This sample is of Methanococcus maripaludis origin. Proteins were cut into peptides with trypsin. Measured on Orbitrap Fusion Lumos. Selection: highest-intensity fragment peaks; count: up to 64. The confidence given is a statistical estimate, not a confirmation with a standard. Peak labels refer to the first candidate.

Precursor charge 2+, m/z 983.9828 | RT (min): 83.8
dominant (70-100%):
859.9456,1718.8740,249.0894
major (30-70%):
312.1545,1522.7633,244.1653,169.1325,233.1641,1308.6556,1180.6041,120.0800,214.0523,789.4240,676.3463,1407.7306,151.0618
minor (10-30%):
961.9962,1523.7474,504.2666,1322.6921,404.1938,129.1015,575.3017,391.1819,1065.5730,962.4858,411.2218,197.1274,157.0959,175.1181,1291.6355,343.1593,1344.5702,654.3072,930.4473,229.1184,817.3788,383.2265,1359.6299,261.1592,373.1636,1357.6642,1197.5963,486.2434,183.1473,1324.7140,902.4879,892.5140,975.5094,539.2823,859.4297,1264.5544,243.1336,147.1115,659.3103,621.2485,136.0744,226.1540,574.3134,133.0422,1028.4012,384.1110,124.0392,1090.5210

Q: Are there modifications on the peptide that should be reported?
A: The answer is yes: oxidation on M2 and deamidation on Q15.

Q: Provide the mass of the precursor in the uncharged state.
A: The expression (m/z − 1.00728) × 2 evaluates to 1965.951 Da.

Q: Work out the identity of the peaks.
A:
147.1115 → y1
391.1819 → y3
504.2666 → y4
575.3017 → y5
676.3463 → y6
789.4240 → y7
1065.5730 → y9
1180.6041 → y10
1308.6556 → y11
1407.7306 → y12
1522.7633 → y13
1718.8740 → y15
859.9456 → y15^2
249.0894 → b2
659.3103 → b6
1291.6355 → b11
129.1015 → y1-18
169.1325 → internal PV-28
197.1274 → internal PV
243.1336 → internal LQ[Deamidated]
312.1545 → internal PVD
343.1593 → internal DVQ
411.2218 → internal PVDV
539.2823 → internal PVDVQ
654.3072 → internal PVDVQD
136.0744 → immonium Y

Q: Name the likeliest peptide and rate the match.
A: TM[Oxidation]PVDVQDYILTALQ[Deamidated]DK
Certainty: near certain, 98%

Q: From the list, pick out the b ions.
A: b2, b6 and b11.

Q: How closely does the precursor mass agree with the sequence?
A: With a calculated m/z of 983.9875, the error comes to -4.8 ppm.

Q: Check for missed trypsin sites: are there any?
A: None were missed.

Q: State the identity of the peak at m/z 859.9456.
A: The annotation at m/z 859.9456 is y15^2, which stands for the last 15 residues (PVDVQDYILTALQDK), charge 2+.